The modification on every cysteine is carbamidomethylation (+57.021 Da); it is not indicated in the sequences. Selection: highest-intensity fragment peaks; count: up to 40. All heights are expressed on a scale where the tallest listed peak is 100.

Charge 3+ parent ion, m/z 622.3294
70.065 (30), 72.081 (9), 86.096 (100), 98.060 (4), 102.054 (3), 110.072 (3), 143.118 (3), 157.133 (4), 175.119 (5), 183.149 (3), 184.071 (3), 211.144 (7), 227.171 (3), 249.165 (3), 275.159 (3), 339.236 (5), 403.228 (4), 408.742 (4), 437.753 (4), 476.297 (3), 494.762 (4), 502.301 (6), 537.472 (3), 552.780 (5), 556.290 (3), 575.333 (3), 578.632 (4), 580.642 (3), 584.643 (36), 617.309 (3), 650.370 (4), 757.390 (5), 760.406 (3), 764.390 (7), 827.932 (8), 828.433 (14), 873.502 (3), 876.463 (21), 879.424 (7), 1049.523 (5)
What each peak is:
70.065,immonium P
72.081,immonium V
86.096,immonium L/I
102.054,immonium E
110.072,immonium H
175.119,y1
183.149,a2
211.144,b2
403.228,y3
408.742,b8++
502.301,y4
575.333,internal-PGVLHA
584.643,y16+++
764.390,y6
827.932,y15++
828.433,y15++ 13C
873.502,b9
876.463,y16++
879.424,y7
1049.523,y9
First choice: IPGVLHAQGLDDFVVER (prob. 99%)
Modifications: none | Chemical formula: C84H133N23O25 | Precursor mass error: -9.6 ppm | Intensity explained: 80% | Bond coverage: 9 of 16 | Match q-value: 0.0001 | Organism: Pseudomonas taiwanensis | Precursor neutral mass: 1863.966 Da | Order not shown by the fragments: G3-Q8, D12-F13, V15-E16

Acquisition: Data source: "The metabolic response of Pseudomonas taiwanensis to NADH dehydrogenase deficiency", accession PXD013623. Sample species: Pseudomonas taiwanensis. The study tests whether the three respiratory-chain NADH dehydrogenases of the obligate aerobe Pseudomonas taiwanensis are essential, and how knocking out their genes affects physiology and metabolism. Proteomes of wild type and knockout strains were sampled at early, mid and late exponential growth. Experimental condition: strain: VLB120; material: cells. The proteins were cleaved with trypsin. Measurements were performed with 6550 iFunnel Q-TOF LC/MS as the instrument.